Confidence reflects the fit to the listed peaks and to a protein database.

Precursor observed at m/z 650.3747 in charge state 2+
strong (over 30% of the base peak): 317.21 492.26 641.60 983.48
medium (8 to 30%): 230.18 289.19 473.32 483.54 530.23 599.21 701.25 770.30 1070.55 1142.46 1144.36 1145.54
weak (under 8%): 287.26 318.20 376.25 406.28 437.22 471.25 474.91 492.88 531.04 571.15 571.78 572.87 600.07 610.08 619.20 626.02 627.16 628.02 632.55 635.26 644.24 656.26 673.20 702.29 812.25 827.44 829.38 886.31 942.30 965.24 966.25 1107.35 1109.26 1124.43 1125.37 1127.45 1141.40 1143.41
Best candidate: (+229.16)-SPGQGNGPK(+229.16)
Conf.: confident, 99%
Lower-ranked matches: none
Modified residues: a TMT 6/10/11-plex tag on the N-terminus and a TMT 6/10/11-plex tag on K9 | Molecular formula: C50[13C]8H96N14[15N]2O17 | Theoretical neutral mass: 1298.7348 Da | Precursor mass error: +0.0 ppm | Share of listed intensity explained: 72% | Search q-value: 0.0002 | Protein: NAC-alpha domain-containing protein 1 (Nacad, Q5SWP3) | Location: 1016-1024 | Protein's organism: Mus musculus | Order taken from the database: none
Marked peaks: y1+ (376.25), y2+ (473.32), y3+ (530.23), y4+ (644.24), y5+ (701.25), y7+ (886.31), y8+ (983.48), y8++ (492.26), b1+ (317.21), b3+ (471.25), b4+ (599.21), b5+ (656.26), b6+ (770.30), b7+ (827.44), y4-NH3+ (627.16), a1+ (289.19), a4+ (571.15), precursor-H2O++ (641.60), y3+ iso1 (531.04), b4+ iso1 (600.07), y5+ iso1 (702.29)

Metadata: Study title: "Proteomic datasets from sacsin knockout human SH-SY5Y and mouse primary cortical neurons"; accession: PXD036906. The biological material was derived from Mus musculus. The enzyme used for digestion was trypsin. Fragmentation used: CID. Fragment tolerance: 0.5 m/z.